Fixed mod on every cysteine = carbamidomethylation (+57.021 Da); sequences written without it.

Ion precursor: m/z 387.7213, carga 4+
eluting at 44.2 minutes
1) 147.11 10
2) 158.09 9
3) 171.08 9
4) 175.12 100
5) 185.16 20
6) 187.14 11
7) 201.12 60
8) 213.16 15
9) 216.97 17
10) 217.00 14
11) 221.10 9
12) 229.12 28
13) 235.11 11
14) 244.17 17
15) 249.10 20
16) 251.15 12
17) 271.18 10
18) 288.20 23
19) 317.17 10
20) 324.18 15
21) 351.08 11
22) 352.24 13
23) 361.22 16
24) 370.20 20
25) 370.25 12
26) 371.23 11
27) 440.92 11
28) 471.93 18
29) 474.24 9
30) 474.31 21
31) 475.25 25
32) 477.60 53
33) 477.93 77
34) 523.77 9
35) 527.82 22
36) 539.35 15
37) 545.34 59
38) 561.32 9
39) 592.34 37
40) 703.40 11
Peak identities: 158.09 -> y1-NH3 | 175.12 -> y1 | 271.18 -> y2-NH3 | 288.20 -> y2 | 317.17 -> b8^3 | 440.92 -> y11^3 | 475.25 -> b8^2 | 523.77 -> b9^2 | 527.82 -> y9^2 | 592.34 -> y10^2
Top hit: VQHEGLREPLTLR
Confidence: secure
Mods: none
Mass error: -1.2 ppm
Matched intensity: 29%
Bonds covered: 7 of 12
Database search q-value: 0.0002
Neutral mass: 1546.856 Da

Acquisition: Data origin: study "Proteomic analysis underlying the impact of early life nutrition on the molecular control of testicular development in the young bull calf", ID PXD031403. This sample is of Bos taurus origin. enzyme=trypsin. Run on Q Exactive, fragmented with HCD.